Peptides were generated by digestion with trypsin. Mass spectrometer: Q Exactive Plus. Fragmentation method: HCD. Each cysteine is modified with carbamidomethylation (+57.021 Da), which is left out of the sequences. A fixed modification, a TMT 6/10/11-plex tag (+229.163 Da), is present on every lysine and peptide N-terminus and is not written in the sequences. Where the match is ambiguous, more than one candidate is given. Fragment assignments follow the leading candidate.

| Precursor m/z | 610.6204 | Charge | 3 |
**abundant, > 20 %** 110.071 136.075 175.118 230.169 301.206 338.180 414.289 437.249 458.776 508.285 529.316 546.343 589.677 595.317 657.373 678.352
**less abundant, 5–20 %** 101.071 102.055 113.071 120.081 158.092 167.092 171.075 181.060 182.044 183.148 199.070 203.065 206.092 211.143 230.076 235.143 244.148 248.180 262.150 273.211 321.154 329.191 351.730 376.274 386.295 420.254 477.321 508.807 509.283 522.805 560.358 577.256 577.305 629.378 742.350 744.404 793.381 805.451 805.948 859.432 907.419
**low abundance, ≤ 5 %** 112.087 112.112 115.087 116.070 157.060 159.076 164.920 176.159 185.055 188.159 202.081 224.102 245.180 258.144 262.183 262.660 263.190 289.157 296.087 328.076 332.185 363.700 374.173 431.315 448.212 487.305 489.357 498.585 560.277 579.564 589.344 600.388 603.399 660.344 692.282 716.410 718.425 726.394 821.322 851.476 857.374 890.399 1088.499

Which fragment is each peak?
175.118,y1 +R
338.180,y2 +Y
437.249,y3 +V
508.285,y4 +A
595.317,y5 +S
742.350,y6 +M[Oxidation]
857.374,y7 +D
301.206,b1 +A
414.289,b2 +L
529.316,b3 +D
657.373,b4 +Q
744.404,b5 +S
859.432,b6 +D
1088.499,b8 +ND
158.092,y1-NH3
321.154,y2-NH3
577.305,y5-H2O
289.157,y5-H2O++
678.352,y6-CH4SO
793.381,y7-CH4SO
907.419,y8-CH4SO
726.394,b5-H2O
273.211,a1
386.295,a2
629.378,a4
716.410,a5
159.076,internal-SA
185.055,internal-SD-H2O
202.081,internal-DN-CO
203.065,internal-SD
230.076,internal-DN
258.144,internal-SAV
101.071,imm(Q)
112.087,imm(R-NH3)
136.075,imm(Y)
230.169,tag ion

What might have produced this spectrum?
{"ALDQSDNDM[Oxidation]SAVYR": "99%"}

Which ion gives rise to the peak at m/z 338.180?
The annotation at m/z 338.180 is y2, which stands for the last 2 residues (YR), charge 1+.

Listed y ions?
y1, y2, y3, y4, y5, y6 and y7.

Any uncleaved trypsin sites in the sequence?
No, none.